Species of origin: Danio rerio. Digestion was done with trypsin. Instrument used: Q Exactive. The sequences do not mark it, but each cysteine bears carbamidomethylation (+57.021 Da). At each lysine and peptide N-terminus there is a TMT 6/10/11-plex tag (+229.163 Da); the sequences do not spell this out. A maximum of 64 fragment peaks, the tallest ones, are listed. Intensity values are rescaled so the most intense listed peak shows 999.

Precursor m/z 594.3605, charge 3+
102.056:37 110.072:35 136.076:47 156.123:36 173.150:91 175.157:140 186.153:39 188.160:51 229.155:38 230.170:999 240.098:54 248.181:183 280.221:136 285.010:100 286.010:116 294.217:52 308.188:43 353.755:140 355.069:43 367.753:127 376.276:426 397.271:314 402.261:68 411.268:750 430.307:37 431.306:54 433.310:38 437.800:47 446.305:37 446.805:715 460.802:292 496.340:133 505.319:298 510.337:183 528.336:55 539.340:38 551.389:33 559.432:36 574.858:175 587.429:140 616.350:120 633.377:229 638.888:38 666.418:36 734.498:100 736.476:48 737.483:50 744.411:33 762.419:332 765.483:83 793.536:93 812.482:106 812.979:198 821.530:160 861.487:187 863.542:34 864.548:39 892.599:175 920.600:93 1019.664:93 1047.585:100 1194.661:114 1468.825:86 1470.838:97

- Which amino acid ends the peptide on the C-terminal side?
  K (lysine).

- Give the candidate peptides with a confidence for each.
  KFSVVEQEK
Match confidence: 99%

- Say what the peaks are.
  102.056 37 imm(E)
110.072 35 none
136.076 47 none
156.123 36 none
173.150 91 none
175.157 140 none
186.153 39 none
188.160 51 none
229.155 38 none
230.170 999 cleaved tag
240.098 54 none
248.181 183 none
280.221 136 none
285.010 100 none
286.010 116 none
294.217 52 b1²⁺
308.188 43 y3-H2O²⁺
353.755 140 none
355.069 43 none
367.753 127 b2²⁺
376.276 426 y1
397.271 314 none
402.261 68 b3-H2O²⁺
411.268 750 b3²⁺
430.307 37 none
431.306 54 none
433.310 38 none
437.800 47 none
446.305 37 none
446.805 715 none
460.802 292 b4²⁺
496.340 133 none
505.319 298 y2
510.337 183 b5²⁺
528.336 55 none
539.340 38 none
551.389 33 none
559.432 36 a1
574.858 175 b6²⁺
587.429 140 b1
616.350 120 y3-NH3
633.377 229 y3
638.888 38 b7²⁺
666.418 36 none
734.498 100 b2
736.476 48 none
737.483 50 none
744.411 33 y4-H2O
762.419 332 y4
765.483 83 none
793.536 93 a3
812.482 106 none
812.979 198 none
821.530 160 b3
861.487 187 y5
863.542 34 none
864.548 39 none
892.599 175 a4
920.600 93 b4
1019.664 93 b5
1047.585 100 y7
1194.661 114 y8
1468.825 86 none
1470.838 97 none

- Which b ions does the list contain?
  b1, b2, b3, b4, b5, b6 and b7.

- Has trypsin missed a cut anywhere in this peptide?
  The enzyme failed to cut after K1, giving a count of 1.

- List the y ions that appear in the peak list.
  y1, y2, y3, y4, y5, y7 and y8.

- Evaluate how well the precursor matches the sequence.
  Against the calculated m/z of 594.3640, the error is -6.0 ppm.